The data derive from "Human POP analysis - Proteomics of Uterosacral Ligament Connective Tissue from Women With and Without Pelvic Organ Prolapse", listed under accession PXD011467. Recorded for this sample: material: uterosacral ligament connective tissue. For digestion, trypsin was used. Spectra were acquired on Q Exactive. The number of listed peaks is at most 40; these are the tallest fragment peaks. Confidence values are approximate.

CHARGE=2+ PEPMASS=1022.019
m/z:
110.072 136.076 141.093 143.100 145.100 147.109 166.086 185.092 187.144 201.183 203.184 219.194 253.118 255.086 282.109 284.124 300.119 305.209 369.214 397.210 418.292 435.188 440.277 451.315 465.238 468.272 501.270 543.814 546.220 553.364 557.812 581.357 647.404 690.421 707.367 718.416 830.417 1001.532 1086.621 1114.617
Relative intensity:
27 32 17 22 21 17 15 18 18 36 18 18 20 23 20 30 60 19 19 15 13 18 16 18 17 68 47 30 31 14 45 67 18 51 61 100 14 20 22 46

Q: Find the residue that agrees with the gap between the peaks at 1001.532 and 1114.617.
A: The residue matching the gap of 113.085 is leucine or isoleucine (L/I), residue mass 113.084.

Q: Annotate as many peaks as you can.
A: 166.09 y1, 253.12 y2, 468.27 b1, 581.36 b2, 718.42 b3, 1001.53 b6, 1114.62 b7, 557.81 b7++, 707.37 b10++, 830.42 b12-H2O++, 440.28 a1, 553.36 a2, 690.42 a3, 1086.62 a7, 185.09 internal-PS, 282.11 internal-PSD-H2O, 284.12 internal-PEG, 300.12 internal-PSD, 397.21 internal-PEGL, 110.07 H immonium, 136.08 Y immonium, 305.21 intact tag

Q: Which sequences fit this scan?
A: [+304.2054]-YLHPEGLPSDYTISF [firm]